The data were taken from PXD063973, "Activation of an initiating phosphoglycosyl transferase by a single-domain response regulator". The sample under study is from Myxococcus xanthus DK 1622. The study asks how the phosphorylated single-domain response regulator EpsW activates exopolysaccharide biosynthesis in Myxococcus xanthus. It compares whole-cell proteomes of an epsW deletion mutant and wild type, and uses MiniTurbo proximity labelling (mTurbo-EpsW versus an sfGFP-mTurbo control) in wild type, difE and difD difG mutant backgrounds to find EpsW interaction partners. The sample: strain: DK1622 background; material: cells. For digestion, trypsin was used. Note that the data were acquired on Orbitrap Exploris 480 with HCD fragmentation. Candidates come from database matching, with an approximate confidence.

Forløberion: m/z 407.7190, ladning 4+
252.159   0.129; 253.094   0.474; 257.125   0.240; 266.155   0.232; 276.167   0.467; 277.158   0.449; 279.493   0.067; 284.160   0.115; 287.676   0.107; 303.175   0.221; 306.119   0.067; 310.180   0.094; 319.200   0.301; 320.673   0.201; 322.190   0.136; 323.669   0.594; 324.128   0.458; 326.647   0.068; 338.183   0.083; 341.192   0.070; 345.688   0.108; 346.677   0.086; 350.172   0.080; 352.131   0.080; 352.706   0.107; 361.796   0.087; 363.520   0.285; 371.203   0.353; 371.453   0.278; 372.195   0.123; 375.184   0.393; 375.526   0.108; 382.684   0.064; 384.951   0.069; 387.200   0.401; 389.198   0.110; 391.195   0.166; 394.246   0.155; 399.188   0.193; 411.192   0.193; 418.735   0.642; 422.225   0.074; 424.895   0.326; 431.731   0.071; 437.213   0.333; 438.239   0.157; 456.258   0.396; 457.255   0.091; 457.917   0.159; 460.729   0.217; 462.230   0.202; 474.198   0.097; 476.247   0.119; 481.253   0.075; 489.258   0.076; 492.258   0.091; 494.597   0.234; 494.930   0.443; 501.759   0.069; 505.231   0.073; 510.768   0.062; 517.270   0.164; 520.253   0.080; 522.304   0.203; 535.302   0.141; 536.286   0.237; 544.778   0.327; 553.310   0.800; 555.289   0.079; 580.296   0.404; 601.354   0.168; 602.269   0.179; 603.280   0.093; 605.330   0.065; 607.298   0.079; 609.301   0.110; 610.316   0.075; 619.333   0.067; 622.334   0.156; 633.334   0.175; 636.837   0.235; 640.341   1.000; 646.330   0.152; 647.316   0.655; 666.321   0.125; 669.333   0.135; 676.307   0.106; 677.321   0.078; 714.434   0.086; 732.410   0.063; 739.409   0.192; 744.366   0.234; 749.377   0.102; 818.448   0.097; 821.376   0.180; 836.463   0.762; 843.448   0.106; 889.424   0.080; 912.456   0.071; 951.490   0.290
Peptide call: GAQVIAHDPVSPHTAK
Confidence in the match: 0.99
Alternatives: none found
Modified residues: none
Molecular formula: C71H114N22O22
Monoisotopic mass: 1626.8478 Da
Intensity explained: 51%
Cleavages seen: 11 of 15
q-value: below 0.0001
Source protein: UDP-glucose 6-dehydrogenase (MXAN_1048, Q1DDG4)
Position in protein: 343-358
Taxon: Myxococcus xanthus
Stretches of unproven order: G1-Q3, T14-K16
Peaks accounted for: int(HD) at 253.09, b3 at 257.13, y5(2+) at 277.16, y8(3+) at 279.49, int(PVS) at 284.16, y3 at 319.20, y6(2+) at 320.67, int(IAH) at 322.19, int(AHD) at 324.13, b4-H2O at 338.18, y10(3+) at 363.52, y11(3+) at 387.20, int(DPVS) at 399.19, y8(2+) at 418.74, y12(3+) at 424.90, int(IAHD) at 437.21, y4 at 456.26, y13(3+) at 457.92, y9(2+) at 476.25, b6-H2O at 522.30, y5-H2O at 535.30, y5-NH3 at 536.29, y10(2+) at 544.78, y5 at 553.31, y11(2+) at 580.30, y6-H2O at 622.33, y12(2+) at 636.84, y6 at 640.34, b13-H2O(2+) at 646.33, y7 at 739.41, y8-H2O at 818.45, y8 at 836.46, y9 at 951.49
Looks chimeric with: M[Oxidation]GFADTR (2+), giving y2 at 276.17, b3 at 352.13, y3 at 391.20, y4 at 462.23, y5 at 609.30, y6 at 666.32